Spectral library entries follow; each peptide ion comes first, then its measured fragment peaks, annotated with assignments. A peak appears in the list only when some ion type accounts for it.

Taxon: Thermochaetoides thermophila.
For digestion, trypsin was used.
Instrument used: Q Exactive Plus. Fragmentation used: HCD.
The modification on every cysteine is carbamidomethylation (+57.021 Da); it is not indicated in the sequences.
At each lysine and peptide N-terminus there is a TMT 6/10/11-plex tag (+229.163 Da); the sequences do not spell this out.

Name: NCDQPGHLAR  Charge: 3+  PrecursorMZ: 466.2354
110.071 566 Imm-H
112.087 69 Imm-R-NH3
133.042 49 Imm-C(cam)
158.092 71 y1-NH3
175.118 371 y1
230.170 999 tag ion
246.155 155 y2
248.653 156 y4^2
277.164 71 y5^2
292.140 97 PGH internal
308.171 54 GHL internal
325.689 116 y6^2
344.212 227 b1
359.238 306 y3
381.206 165 y7-NH3^2
476.247 85 a2
496.298 232 y4
504.242 222 b2
553.319 457 y5
619.269 974 b3
650.372 721 y6
719.329 76 a4
747.328 275 b4
761.406 78 y7-NH3
901.400 84 b6
Probability correct: 0.99